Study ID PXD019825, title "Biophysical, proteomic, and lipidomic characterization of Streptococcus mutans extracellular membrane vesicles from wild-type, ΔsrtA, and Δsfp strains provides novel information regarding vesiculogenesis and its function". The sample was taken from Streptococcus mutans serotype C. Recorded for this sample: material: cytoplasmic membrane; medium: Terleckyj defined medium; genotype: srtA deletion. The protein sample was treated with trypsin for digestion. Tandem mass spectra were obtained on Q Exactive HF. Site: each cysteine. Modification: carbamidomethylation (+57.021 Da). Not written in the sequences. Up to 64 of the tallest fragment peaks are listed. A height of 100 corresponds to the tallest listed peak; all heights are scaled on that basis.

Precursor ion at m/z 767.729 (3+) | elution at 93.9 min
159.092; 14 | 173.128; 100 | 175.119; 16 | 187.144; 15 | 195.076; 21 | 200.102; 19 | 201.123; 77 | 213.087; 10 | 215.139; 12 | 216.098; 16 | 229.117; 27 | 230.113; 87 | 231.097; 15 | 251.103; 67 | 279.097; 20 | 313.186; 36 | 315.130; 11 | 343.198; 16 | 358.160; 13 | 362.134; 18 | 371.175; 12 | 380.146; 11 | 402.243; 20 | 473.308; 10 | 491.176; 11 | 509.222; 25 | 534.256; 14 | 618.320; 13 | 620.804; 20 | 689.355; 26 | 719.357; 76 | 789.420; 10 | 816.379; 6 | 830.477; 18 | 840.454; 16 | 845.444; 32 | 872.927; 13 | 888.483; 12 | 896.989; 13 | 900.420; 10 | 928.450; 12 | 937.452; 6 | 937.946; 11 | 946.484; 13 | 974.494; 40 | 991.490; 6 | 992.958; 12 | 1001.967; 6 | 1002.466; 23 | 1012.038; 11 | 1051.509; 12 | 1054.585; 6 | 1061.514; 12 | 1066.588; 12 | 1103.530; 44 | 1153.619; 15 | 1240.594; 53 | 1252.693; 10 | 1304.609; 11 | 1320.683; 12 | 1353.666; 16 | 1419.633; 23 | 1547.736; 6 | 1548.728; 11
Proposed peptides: {"DYTELAQDIVSHVGGKDNIVK": "fairly confident, 90%"}
Intensity explained: 18% | Measured neutral mass: 2300.165 Da
Assignments: a2 = 251.103; b2 = 279.097; y8 = 830.477; b3-18 = 362.134; y16^2 = 840.454; y11 = 1153.619; y17^2 = 896.989; y10 = 1066.588; y17-17^2 = 888.483; b4-18 = 491.176; b3 = 380.146; y19^2 = 1012.038; y12 = 1252.693; y4 = 473.308
Probable co-eluting peptide: SLVEELDYLHQEGVATDNLR/3 at m/z 767.72, with y1 = 175.119; b2 = 201.123; y3 = 402.243; y5 = 618.320; y6 = 689.355; y8 = 845.444